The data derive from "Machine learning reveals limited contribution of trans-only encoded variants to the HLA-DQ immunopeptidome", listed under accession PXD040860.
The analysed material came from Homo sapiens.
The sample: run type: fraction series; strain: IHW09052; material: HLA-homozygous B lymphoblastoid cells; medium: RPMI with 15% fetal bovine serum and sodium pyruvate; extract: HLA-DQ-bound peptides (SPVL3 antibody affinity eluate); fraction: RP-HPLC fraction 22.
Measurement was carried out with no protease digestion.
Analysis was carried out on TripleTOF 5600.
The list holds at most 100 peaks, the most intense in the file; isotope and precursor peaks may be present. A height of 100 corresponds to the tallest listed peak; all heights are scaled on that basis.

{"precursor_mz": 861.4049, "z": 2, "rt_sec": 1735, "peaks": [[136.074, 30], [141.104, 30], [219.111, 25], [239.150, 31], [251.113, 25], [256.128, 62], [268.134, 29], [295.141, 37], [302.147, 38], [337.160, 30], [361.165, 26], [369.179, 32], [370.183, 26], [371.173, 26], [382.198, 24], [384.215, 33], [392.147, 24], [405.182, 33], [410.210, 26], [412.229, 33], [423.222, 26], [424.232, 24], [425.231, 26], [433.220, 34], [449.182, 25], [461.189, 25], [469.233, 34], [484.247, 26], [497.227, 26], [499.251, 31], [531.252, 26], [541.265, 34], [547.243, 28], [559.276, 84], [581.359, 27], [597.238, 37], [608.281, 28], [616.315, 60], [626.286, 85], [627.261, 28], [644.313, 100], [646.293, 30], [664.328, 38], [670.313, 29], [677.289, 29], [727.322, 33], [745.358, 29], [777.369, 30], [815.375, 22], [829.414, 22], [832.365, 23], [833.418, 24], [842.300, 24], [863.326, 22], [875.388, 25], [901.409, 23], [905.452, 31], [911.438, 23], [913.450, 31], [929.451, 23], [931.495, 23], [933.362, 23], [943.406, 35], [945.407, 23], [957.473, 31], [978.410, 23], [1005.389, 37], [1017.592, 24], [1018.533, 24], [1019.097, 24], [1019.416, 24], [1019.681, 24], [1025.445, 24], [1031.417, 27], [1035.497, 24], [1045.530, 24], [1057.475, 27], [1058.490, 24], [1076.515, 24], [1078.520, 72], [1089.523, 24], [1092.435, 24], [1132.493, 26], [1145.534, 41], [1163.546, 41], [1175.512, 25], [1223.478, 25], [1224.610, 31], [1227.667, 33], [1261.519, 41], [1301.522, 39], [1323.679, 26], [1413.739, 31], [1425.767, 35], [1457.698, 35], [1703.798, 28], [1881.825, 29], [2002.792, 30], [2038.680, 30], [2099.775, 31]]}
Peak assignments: 559.276 -> y6, 646.293 -> y7, 1078.520 -> y11, 410.210 -> b5, 497.227 -> b6, 644.313 -> b7, 929.451 -> b10, 1076.515 -> b11, 1163.546 -> b12, 541.265 -> y6-H2O, 626.286 -> b7-H2O, 911.438 -> b10-H2O, 1145.534 -> b12-H2O, 1457.698 -> b16-H2O, 616.315 -> a7
Sequence: PSGPASFPSTFSPAGSVE
Confidence in the match: 0.90
PTMs: none
Elemental formula: C77H112N18O27
Precursor mass error: +0.5 ppm
Share of listed intensity explained: 22%
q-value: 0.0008
Species: Homo sapiens
Precursor neutral mass: 1720.795 Da